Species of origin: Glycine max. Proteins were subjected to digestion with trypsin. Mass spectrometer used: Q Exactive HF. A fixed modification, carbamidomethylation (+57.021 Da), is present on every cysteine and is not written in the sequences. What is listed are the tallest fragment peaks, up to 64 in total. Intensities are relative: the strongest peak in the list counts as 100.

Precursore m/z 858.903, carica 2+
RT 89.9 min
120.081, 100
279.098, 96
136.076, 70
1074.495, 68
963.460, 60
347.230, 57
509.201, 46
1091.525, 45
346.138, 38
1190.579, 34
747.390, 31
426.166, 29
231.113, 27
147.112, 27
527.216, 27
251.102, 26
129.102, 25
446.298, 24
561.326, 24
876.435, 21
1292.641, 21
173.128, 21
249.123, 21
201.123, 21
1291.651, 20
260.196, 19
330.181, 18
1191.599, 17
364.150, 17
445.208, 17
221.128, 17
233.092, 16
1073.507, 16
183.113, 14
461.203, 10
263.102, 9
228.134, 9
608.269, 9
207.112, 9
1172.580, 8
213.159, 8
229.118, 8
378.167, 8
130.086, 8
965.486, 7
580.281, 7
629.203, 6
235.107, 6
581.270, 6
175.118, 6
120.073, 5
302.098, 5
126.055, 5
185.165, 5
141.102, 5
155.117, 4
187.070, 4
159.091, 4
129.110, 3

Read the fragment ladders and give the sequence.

The precursor sits at m/z 858.903 with charge 2+, so the neutral mass is 1715.791 Da.

y ladder, starting at 19.018 for water plus a proton, read from the C-terminus:
y1 147.112: +128.094 = K
y2 260.196: +113.084 = L/I
y3 347.230: +87.034 = S
y4 446.298: +99.068 = V
y5 561.326: +115.028 = D
y? 747.390: +186.064 = perhaps W, or A + D, or E + G (order unknown)
y? 876.435: +129.045 = E
y? 963.460: +87.025 = S
y? 1091.525: +128.065 = Q
y? 1190.579: +99.054 = V
Step from the final y ion to the whole peptide (MH+): 526.22 = residues left unassigned

b series (read from the N-terminus; start 1.007, a proton):
b2 279.098: +278.091 = perhaps D + Y, or F + M, or M + M(+15.99) (order unknown)
b3 426.166: +147.068 = F
b4 527.216: +101.050 = T

The steps fix [gap 278.091]FTVQSE[gap 186.064]DVSLK, where a mass stands for residues that they leave open. I and L are not distinguished.

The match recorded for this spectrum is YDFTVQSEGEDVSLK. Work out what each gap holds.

278.091 Da is YD, whose residues add up to 278.090.
186.064 Da is GE, whose residues add up to 186.064.
Total: 1715.789 Da calculated, 1715.791 Da from the precursor.

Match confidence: 0.99
Ion assignments: 147.112 (y1) | 260.196 (y2) | 347.230 (y3) | 446.298 (y4) | 561.326 (y5) | 747.390 (y7) | 876.435 (y8) | 963.460 (y9) | 1091.525 (y10) | 1190.579 (y11) | 1291.651 (y12) | 279.098 (b2) | 426.166 (b3) | 527.216 (b4) | 129.102 (y1-H2O) | 130.086 (y1-NH3) | 1073.507 (y10-H2O) | 1074.495 (y10-NH3) | 1172.580 (y11-H2O) | 509.201 (b4-H2O) | 608.269 (b5-H2O) | 251.102 (a2) | 173.128 (TV-CO internal) | 183.113 (TV-H2O internal) | 187.070 (EG internal) | 201.123 (TV internal) | 221.128 (FT-CO internal) | 228.134 (VQ internal) | 231.113 (FT-H2O internal) | 235.107 (DF-CO internal) | 249.123 (FT internal) | 263.102 (DF internal) | 302.098 (GED internal) | 346.138 (DFT-H2O internal) | 364.150 (DFT internal) | 120.081 (imm F) | 136.076 (imm Y)